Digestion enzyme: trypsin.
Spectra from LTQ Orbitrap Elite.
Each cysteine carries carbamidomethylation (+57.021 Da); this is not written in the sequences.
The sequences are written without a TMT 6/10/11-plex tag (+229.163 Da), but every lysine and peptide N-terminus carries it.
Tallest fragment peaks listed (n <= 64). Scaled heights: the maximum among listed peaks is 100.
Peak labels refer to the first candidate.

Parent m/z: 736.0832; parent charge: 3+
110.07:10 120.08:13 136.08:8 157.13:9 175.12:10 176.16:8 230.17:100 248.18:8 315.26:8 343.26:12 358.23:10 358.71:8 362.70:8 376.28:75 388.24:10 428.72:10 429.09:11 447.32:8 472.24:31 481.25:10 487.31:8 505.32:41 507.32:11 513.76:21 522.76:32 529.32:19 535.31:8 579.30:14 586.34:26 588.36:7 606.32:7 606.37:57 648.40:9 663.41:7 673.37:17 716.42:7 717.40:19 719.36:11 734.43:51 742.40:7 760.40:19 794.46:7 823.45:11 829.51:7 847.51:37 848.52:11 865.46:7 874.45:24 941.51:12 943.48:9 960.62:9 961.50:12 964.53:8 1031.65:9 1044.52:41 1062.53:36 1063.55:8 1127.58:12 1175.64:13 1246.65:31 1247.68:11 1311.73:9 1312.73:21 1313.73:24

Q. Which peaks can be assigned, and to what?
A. y1 = 376.28, y2 = 505.32, y3 = 606.37, y4 = 734.43, y5 = 847.51, b1 = 358.23, b3 = 586.34, b4 = 673.37, b5 = 760.40, b6 = 874.45, b8 = 1062.53, b10 = 1246.65, y2-H2O = 487.31, y3-H2O = 588.36, y4-NH3 = 717.40, y4-H2O^2 = 358.71, b5-H2O = 742.40, b8-H2O = 1044.52, LQTE internal = 472.24, cleaved tag = 230.17

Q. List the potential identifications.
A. QLDSSNSTIAILQTEK
P(correct): 0.99

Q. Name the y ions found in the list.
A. y1, y2, y3, y4 and y5.

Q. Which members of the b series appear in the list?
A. b1, b3, b4, b5, b6, b8 and b10.

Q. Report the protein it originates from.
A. General vesicular transport factor p115 (Uso1, P41542), residues 877 to 892.

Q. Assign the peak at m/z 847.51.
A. That peak, m/z 847.51, is y5: the last 5 residues (LQTEK), charge 1+.